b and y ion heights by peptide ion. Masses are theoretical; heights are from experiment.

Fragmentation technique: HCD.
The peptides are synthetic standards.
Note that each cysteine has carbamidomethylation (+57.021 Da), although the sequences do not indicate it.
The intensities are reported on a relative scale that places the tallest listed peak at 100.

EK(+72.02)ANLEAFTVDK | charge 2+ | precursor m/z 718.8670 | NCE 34
```
147.113:65 y1
262.140:74 y2
330.166:50 b2
361.208:35 y3
401.203:21 b3
462.256:78 y4
609.324:47 y5
680.361:81 y6
809.404:85 y7
922.488:49 y8
1036.531:73 y9
1107.568:100 y10
```

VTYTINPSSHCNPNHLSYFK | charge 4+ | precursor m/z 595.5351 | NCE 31
```
147.113:19 y1
201.123:72 b2
294.181:12 y2
329.184:13 y5(2+)
427.201:5 y10(3+)
457.245:14 y3
465.234:2 b4
503.261:14 y8(2+)
530.909:5 y13(3+)
544.277:40 y4
550.772:5 b10(2+)
563.260:44 y14(3+)
601.274:12 y15(3+)
640.298:6 y10(2+)
657.361:12 y5
672.651:7 y17(3+)
692.361:2 b6
708.828:12 y11(2+)
727.006:8 y18(3+)
752.344:15 y12(2+)
760.688:2 y19(3+)
794.420:3 y6
795.860:9 y13(2+)
844.386:100 y14(2+)
876.446:1 b8
901.407:43 y15(2+)
908.462:2 y7
918.428:2 b16(2+)
957.949:26 y16(2+)
1005.515:18 y8
1008.473:16 y17(2+)
1119.558:5 y9
1260.568:5 b11
1279.589:5 y10
1416.648:3 y11
1503.680:1 y12
```

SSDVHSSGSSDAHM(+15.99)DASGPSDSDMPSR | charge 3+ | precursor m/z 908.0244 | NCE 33
```
175.119:47 y1
290.098:81 b3
359.204:45 y3
389.167:10 b4
490.244:100 y4
526.226:69 b5
613.258:32 b6
627.753:40 b13(2+)
692.303:48 y6
701.270:18 b14(2+)
757.311:18 b8
758.784:19 b15(2+)
794.302:15 b16(2+)
803.317:26 y15(2+)
807.330:22 y7
991.415:41 y9
1046.402:46 b11
1048.436:70 y10
1055.408:18 y21(2+)
1098.924:27 y22(2+)
1117.439:68 b12
1135.468:93 y11
1206.505:46 y12
1321.532:44 y13
1468.568:14 y14
```

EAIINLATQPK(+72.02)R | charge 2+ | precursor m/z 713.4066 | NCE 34
```
175.119:54 y1
201.087:4 b2
375.235:7 y2
541.298:4 b5
725.419:2 b7
772.431:42 y6
999.558:100 y8
1112.642:24 y9
```